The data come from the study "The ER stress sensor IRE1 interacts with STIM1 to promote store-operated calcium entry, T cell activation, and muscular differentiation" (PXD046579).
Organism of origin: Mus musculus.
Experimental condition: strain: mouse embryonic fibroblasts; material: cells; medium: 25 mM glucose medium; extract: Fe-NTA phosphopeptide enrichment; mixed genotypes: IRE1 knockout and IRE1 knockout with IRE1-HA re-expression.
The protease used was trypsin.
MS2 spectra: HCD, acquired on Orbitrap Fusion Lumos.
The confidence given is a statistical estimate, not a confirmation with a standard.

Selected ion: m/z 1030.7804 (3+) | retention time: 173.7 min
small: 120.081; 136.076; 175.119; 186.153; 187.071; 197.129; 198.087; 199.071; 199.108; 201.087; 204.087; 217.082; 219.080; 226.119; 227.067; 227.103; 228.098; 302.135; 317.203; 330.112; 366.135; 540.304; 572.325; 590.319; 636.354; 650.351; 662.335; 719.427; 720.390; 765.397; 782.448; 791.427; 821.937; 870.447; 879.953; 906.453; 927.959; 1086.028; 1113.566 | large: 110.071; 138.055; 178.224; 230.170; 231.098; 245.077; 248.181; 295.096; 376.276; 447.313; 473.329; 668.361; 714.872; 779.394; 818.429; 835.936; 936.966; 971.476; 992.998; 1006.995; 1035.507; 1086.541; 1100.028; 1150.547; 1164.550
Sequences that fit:
  (tmt)-SC(cam)LLDREPVEELS(ph)DSAGEEVAEAM(ox)E (0.80)
  (tmt)-SC(cam)LLDREPVEELSDS(ph)AGEEVAEAM(ox)E (0.15)
Too few site-determining ions to place the modification firmly.
Protein match: Ribonuclease P/MRP protein subunit POP5 (Pop5, Q9DB28) | Observed mass: 3089.319 Da
Fragment matches (best match): 230.170 intact tag; 231.098 y2-CH4SO; 295.096 y2; 302.135 y3-CH4SO; 317.203 b1; 366.135 y3; 590.319 b3; 650.351 b9++; 714.872 b10++; 779.394 b11++; 818.429 b5; 835.936 b12++; 870.447 b13-H3PO4++; 927.959 b14-H3PO4++; 971.476 b15-H3PO4++; 1006.995 b16-H3PO4++; 1035.507 b17-H3PO4++; 1086.541 b7-NH3; 1100.028 b18-H3PO4++; 1164.550 b19-H3PO4++